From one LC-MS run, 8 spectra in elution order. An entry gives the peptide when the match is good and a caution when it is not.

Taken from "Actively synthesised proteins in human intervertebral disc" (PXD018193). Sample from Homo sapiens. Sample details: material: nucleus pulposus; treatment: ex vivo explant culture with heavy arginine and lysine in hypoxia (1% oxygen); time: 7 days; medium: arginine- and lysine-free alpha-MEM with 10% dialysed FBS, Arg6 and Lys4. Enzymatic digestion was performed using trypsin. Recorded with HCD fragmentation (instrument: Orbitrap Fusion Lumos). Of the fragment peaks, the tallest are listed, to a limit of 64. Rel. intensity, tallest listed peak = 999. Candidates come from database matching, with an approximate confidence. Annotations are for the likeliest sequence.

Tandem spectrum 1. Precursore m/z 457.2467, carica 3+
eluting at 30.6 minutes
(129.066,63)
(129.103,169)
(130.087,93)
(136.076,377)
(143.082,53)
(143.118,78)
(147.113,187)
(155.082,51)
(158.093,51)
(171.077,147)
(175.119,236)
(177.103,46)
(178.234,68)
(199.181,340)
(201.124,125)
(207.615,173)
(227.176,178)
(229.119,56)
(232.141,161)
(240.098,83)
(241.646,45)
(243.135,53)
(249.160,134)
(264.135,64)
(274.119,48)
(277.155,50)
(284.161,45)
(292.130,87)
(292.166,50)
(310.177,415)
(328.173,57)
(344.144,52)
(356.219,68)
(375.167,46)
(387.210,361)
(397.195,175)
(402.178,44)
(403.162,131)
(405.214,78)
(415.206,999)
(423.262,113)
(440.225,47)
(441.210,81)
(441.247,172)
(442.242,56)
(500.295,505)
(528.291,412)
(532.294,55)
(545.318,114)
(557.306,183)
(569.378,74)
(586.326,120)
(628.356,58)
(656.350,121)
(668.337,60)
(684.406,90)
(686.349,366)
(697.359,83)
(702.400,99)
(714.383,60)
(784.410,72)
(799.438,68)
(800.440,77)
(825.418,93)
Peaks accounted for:
* 129.103 = y_1-18
* 130.087 = y_1-17
* 136.076 = imm. Y
* 147.113 = y_1
* 292.166 = y_2-18
* 310.177 = y_2
* 328.173 = b_3
* 387.210 = a_4
* 397.195 = b_4-18
* 405.214 = int. QYI
* 415.206 = b_4
* 423.262 = y_3
* 500.295 = a_5
* 528.291 = b_5
* 586.326 = y_4
* 628.356 = a_6
* 656.350 = b_6
* 697.359 = y_5-17
* 714.383 = y_5
* 784.410 = b_7
* 825.418 = y_6-17
Candidate: (cam)-RGGSIQQYIYK, 70%

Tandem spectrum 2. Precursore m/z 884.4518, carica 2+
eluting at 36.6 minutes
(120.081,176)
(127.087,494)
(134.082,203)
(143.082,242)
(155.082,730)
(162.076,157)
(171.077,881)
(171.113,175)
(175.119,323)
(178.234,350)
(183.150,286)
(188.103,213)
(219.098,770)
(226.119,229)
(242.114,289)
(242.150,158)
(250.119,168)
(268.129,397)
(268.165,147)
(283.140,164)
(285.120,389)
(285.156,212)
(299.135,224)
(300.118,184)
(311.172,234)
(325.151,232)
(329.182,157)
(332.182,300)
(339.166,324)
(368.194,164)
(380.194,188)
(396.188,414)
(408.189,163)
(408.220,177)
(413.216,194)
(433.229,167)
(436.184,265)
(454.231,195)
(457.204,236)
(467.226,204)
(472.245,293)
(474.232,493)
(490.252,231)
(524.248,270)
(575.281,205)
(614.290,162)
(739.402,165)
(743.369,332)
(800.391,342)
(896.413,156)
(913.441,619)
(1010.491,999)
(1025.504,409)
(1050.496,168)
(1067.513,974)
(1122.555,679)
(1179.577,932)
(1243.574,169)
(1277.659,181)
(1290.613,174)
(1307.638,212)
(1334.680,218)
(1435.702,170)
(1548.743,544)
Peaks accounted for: no ion series assigned
Candidate: no reliable match

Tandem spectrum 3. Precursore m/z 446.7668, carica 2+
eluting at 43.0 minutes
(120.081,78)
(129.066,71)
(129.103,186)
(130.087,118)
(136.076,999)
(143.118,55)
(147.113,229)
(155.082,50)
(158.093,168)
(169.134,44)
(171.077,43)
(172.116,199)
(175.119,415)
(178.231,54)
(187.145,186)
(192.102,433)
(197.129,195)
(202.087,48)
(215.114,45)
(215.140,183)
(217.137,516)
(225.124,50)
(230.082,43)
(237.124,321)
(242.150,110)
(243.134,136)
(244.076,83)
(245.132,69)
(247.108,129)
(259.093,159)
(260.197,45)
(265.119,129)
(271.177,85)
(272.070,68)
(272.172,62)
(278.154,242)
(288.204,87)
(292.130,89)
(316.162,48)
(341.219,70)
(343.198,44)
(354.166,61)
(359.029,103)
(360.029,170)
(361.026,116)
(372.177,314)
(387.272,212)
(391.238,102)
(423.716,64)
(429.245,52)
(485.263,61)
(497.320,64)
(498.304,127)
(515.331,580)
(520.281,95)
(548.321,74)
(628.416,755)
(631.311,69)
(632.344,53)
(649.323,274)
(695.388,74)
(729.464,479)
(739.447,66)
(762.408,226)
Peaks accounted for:
* 136.076 = imm. Y
* 158.093 = y_1-17
* 175.119 = y_1
* 187.145 = int. TI-28
* 197.129 = int. TI-18
* 215.140 = int. TI
* 237.124 = a_2
* 242.150 = int. IQ
* 247.108 = b_2-18
* 265.119 = b_2
* 271.177 = y_2-17
* 288.204 = y_2
* 341.219 = int. IQV
* 343.198 = int. TIQ
* 387.272 = y_3
* 497.320 = y_4-18
* 498.304 = y_4-17
* 515.331 = y_4
* 628.416 = y_5
* 729.464 = y_6
Candidate: YTIQVLR, 99%
PTMs: none
Calculated monoisotopic mass: 891.5178 Da
Mass error: +1.4 ppm
Backbone bonds with an ion: 6 of 6
Protein match: Fibronectin (FN1, P02751)
Position in protein: 1151-1157
Residues whose order the peaks leave open: none

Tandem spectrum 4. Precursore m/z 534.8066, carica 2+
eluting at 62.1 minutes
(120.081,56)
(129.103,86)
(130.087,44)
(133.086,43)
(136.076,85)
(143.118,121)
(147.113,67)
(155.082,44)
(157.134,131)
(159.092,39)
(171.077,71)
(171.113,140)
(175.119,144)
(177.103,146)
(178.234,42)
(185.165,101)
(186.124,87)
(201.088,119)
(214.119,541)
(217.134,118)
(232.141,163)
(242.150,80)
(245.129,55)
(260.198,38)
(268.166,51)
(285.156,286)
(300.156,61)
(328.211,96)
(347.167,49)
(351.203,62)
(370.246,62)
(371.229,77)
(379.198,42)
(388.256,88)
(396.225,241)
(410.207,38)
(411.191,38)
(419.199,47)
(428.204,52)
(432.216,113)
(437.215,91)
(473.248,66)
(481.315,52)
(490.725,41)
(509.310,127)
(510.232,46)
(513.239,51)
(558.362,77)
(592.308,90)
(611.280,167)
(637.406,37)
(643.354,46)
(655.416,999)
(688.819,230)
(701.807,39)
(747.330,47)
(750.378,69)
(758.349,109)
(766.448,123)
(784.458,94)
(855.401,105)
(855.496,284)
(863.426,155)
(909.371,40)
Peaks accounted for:
* 129.103 = y_1-18
* 130.087 = y_1-17
* 143.118 = int. VA-28
* 147.113 = y_1
* 155.082 = int. PG
* 171.113 = int. VA
* 186.124 = a_2
* 201.088 = int. AE
* 214.119 = b_2
* 242.150 = int. IQ
* 260.198 = y_2
* 268.166 = int. PGI
* 285.156 = b_3
* 300.156 = int. VAE
* 328.211 = y_6^2
* 370.246 = y_3-18
* 371.229 = y_3-17
* 388.256 = y_3
* 396.225 = int. PGIQ
* 509.310 = int. PGIQL
* 558.362 = y_5
* 655.416 = y_6
* 766.448 = y_7-18
* 784.458 = y_7
* 855.496 = y_8
Candidate: (carb)-AVAEPGIQLK, 80%

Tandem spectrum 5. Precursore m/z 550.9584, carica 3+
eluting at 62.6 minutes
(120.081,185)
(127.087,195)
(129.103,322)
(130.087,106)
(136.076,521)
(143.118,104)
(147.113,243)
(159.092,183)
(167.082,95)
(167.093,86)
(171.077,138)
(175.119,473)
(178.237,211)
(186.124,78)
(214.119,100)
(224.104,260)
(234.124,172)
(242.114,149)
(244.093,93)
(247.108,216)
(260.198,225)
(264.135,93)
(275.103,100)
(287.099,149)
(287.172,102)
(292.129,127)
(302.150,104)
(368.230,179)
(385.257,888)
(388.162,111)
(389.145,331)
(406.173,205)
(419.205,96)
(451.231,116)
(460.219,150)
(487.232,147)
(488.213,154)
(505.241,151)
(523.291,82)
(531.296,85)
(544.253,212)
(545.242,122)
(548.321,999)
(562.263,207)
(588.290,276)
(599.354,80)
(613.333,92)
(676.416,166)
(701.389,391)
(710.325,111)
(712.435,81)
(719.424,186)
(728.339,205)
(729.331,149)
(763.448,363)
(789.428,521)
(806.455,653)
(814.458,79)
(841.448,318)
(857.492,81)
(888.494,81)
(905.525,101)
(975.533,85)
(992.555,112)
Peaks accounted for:
* 136.076 = imm. Y
* 175.119 = y_1
* 186.124 = int. NV-28
* 214.119 = int. NV
* 224.104 = int. GPS-18
* 242.114 = int. GPS
* 264.135 = a_2
* 275.103 = b_2-17
* 292.129 = b_2
* 368.230 = y_3-17
* 385.257 = y_3
* 388.162 = b_3-18
* 389.145 = b_3-17
* 406.173 = b_3
* 487.232 = b_4-18
* 488.213 = b_4-17
* 505.241 = b_4
* 531.296 = y_4-17
* 544.253 = b_5-18
* 545.242 = b_5-17
* 548.321 = y_4
* 562.263 = b_5
* 719.424 = y_5
* 728.339 = b_7-18
* 789.428 = y_6-17
* 806.455 = y_6
* 888.494 = y_7-17
* 905.525 = y_7
* 975.533 = y_8-17
* 992.555 = y_8
Candidate: QYNVGPSVSK(carb)YPLR, 90%
PTMs: carbamylation on K10
Calculated monoisotopic mass: 1649.8526 Da
Mass error: +0.5 ppm
Backbone bonds with an ion: 11 of 13
Protein match: Fibronectin (FN1, P02751)
Position in protein: 1041-1054
Residues whose order the peaks leave open: Q1-Y2, P12-L13

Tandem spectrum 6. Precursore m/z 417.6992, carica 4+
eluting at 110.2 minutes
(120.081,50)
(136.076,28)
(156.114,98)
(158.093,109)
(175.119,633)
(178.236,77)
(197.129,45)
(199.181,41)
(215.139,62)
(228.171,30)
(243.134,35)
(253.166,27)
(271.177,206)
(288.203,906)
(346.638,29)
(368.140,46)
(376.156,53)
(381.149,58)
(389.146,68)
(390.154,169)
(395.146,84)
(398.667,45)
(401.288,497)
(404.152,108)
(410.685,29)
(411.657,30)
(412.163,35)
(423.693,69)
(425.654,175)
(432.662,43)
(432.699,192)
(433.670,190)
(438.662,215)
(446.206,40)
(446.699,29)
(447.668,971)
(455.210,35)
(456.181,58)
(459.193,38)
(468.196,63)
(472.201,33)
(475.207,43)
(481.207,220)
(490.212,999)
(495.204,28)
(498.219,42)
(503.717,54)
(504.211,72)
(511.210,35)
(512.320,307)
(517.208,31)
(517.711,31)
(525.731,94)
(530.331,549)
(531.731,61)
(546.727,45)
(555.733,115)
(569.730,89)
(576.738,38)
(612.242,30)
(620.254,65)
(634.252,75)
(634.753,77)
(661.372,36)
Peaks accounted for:
* 158.093 = y_1-17
* 175.119 = y_1
* 197.129 = int. LT-18
* 215.139 = int. LT
* 243.134 = int. EI
* 271.177 = y_2-17
* 288.203 = y_2
* 401.288 = y_3
* 438.662 = b_8-18^2
* 447.668 = b_8^2
* 495.204 = b_9-18^2
* 504.211 = b_9^2
* 512.320 = y_4-18
* 530.331 = y_4
* 569.730 = b_10^2
* 634.252 = b_11^2
* 634.753 = b_11^2 13C
* 661.372 = y_5
Candidate: DSHSLTTNIMEILR with a calcium ion in place of two protons (+37.947 Da); the site is not settled, 40%

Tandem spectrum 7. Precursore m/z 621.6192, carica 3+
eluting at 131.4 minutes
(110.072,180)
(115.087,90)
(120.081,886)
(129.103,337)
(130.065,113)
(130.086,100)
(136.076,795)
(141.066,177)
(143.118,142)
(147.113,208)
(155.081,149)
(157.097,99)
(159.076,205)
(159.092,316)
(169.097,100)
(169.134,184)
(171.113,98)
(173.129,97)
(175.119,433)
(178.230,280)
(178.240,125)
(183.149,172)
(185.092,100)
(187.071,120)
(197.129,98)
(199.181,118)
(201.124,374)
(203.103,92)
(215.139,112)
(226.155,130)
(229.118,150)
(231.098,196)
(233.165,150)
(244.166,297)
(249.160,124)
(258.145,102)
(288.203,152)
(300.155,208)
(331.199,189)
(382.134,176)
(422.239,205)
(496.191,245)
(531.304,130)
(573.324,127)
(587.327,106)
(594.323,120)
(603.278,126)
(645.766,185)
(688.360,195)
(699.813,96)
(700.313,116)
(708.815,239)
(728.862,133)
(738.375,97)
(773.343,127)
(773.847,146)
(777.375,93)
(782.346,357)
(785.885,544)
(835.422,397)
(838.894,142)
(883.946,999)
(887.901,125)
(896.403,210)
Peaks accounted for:
* 120.081 = imm. F
* 129.103 = y_1-18
* 130.086 = y_1-17
* 136.076 = imm. Y
* 147.113 = y_1
* 157.097 = y_3-18^2
* 159.076 = a_2
* 187.071 = b_2
* 226.155 = y_2-18
* 244.166 = y_2
* 300.155 = b_3
* 331.199 = y_3
* 573.324 = y_5
* 688.360 = y_6
* 699.813 = y_12-18^2
* 700.313 = y_12-18^2 13C
* 708.815 = y_12^2
* 773.343 = y_13-18^2
* 773.847 = y_13-17^2
* 782.346 = y_13^2
* 838.894 = y_14^2
* 887.901 = y_15-17^2
* 896.403 = y_15^2
Candidate: ADLFYDVEALDLESPK plus a calcium ion in place of two protons (+37.947 Da), site not determined, 90%
Protein match: Histidine-rich glycoprotein (HRG, P04196)
Position in protein: 220-235

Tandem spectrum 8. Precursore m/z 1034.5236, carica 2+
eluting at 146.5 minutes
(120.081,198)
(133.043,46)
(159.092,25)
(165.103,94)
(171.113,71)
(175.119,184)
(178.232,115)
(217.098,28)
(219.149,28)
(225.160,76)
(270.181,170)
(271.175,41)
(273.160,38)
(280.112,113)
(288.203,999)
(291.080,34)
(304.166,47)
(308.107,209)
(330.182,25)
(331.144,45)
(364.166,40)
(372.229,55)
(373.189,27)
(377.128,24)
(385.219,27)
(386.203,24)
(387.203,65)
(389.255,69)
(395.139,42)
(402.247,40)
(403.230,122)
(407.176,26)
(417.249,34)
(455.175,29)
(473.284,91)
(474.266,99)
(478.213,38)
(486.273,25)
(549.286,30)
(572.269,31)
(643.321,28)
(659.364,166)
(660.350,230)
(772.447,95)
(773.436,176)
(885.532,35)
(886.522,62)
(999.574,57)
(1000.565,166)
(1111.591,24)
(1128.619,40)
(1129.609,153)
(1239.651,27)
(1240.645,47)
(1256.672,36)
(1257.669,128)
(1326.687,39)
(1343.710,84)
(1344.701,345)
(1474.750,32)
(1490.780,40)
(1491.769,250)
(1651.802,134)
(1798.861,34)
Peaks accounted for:
* 120.081 = imm. F
* 133.043 = imm. C(cam)
* 159.092 = imm. W
* 171.113 = b_2
* 175.119 = y_1
* 270.181 = b_3
* 271.175 = y_2-17
* 280.112 = int. FC(cam)-28
* 288.203 = y_2
* 304.166 = int. GVF
* 308.107 = int. FC(cam)
* 377.128 = int. C(cam)FS-18
* 385.219 = y_3-18
* 386.203 = y_3-17
* 389.255 = a_4
* 395.139 = int. C(cam)FS
* 403.230 = y_3
* 407.176 = int. VFC(cam)
* 417.249 = b_4
* 455.175 = int. FC(cam)F
* 474.266 = y_4
* 643.321 = y_5-17
* 660.350 = y_5
* 773.436 = y_6
* 886.522 = y_7
* 1000.565 = y_8
* 1111.591 = y_9-18
* 1129.609 = y_9
* 1239.651 = y_10-18
* 1240.645 = y_10-17
* 1257.669 = y_10
* 1326.687 = y_11-18
* 1344.701 = y_11
* 1474.750 = y_12-17
* 1491.769 = y_12
* 1651.802 = y_13
* 1798.861 = y_14
Candidate: LGVFC(cam)FSQENIIWAN(deam)LR, 98%
PTMs: carbamidomethylation on C5 and deamidation on N15
Calculated monoisotopic mass: 2067.0248 Da
Mass error: +3.8 ppm
Backbone bonds with an ion: 15 of 16
Protein match: Cartilage oligomeric matrix protein (COMP, P49747)
Position in protein: 722-738
Residues whose order the peaks leave open: L1-G2